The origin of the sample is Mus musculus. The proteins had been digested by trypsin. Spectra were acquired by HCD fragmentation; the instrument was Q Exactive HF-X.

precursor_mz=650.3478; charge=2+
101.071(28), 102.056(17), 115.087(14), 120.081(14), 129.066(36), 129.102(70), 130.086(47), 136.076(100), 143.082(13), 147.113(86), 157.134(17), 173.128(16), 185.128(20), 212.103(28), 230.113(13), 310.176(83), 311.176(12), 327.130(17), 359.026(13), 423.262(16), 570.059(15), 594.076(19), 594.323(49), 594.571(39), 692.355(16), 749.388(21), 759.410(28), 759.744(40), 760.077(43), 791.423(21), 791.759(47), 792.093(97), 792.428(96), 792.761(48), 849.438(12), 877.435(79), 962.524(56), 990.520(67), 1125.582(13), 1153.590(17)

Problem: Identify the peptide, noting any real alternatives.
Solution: GMFRTVGQLYK
ID confidence: almost certain, 99%
Other contenders: n/a

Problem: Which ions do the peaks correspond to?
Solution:
* 101.071 = Q immonium
* 120.081 = F immonium
* 129.102 = y1-H2O
* 130.086 = y1-NH3
* 136.076 = Y immonium
* 147.113 = y1
* 310.176 = y2
* 423.262 = y3
* 692.355 = b6
* 791.423 = y7-NH3
* 849.438 = a8
* 877.435 = b8
* 962.524 = a9
* 990.520 = b9
* 1125.582 = a10
* 1153.590 = b10

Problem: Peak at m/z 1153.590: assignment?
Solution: It is b10 at m/z 1153.590: the first 10 residues (GMFRTVGQLY), charge 1+.